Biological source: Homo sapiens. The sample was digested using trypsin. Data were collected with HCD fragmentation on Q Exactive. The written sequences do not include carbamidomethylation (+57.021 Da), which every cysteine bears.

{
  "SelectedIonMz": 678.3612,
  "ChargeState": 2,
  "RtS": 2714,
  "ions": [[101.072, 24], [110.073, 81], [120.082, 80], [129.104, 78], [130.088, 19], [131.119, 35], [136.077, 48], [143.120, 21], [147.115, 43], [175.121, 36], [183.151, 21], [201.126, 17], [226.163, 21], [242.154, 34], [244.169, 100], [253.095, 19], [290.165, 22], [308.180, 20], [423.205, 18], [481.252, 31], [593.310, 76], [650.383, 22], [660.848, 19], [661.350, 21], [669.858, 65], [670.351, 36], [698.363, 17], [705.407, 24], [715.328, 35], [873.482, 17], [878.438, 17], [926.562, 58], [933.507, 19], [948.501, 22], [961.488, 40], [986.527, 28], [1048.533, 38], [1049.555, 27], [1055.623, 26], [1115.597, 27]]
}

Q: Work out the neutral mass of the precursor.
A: 1354.708 Da, i.e. (m/z − 1.00728) × 2.

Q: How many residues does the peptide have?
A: Peptide length = 12 residues.

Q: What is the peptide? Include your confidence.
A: GIHDLDNISFPK (confidence 99%)

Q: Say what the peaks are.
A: Imm-H (110.07), Imm-F (120.08), y1-H2O (129.10), y1-NH3 (130.09), a2 (143.12), y1 (147.12), y2 (244.17), b3-H2O (290.17), b3 (308.18), b4 (423.21), y10++ (593.31), precursor-NH3++ (669.86), y6 (705.41), b8 (878.44), y8 (933.51), y9 (1048.53)

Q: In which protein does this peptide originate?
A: Proteasome subunit beta type-2 (PSMB2, P49721), residues 187 to 198.

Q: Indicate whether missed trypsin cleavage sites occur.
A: The peptide contains none.